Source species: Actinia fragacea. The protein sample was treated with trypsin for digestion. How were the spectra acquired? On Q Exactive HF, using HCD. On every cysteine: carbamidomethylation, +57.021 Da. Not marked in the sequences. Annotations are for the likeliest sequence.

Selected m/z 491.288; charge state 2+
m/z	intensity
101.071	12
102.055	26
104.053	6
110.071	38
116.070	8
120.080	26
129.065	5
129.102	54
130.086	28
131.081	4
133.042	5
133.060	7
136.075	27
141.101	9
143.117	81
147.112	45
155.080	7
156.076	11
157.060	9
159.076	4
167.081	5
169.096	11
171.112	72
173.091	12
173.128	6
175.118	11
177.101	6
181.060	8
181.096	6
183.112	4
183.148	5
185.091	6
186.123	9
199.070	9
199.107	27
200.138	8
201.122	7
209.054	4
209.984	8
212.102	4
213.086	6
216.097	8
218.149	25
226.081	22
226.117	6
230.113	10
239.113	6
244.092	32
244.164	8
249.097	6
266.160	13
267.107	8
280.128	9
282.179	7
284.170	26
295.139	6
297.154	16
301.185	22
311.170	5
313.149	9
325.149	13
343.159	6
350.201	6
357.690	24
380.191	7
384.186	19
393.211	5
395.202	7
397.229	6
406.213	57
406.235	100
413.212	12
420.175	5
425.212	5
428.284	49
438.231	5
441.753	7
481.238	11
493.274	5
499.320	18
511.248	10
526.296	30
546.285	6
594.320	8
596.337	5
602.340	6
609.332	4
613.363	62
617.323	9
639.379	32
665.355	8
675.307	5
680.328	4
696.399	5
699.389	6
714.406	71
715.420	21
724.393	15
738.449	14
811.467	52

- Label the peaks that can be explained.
  147.112 is y1 | 218.149 is y2 | 428.284 is y4 | 499.320 is y5 | 613.363 is y6 | 714.406 is y7 | 811.467 is y8 | 406.235 is y8^2 | 441.753 is y9^2 | 171.112 is b2 | 129.102 is y1-H2O | 130.086 is y1-NH3 | 200.138 is y2-H2O | 201.122 is y2-NH3 | 596.337 is y6-NH3 | 696.399 is y7-H2O | 397.229 is y8-H2O^2 | 143.117 is a2 | 282.179 is int(API) | 295.139 is int(PTN-H2O) | 313.149 is int(PTN) | 384.186 is int(APTN) | 481.238 is int(PTNAP) | 594.320 is int(PTNAPI)

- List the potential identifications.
  1) VAPTNAPIAK, high

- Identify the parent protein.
  Beta-ureidopropionase (LOC116289666, A0A6P8HIQ9, Actinia tenebrosa), residues 97 to 106.

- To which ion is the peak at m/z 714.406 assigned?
  For m/z 714.406, the assignment is y7: the last 7 residues (TNAPIAK), charge 1+.

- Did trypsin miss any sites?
  None.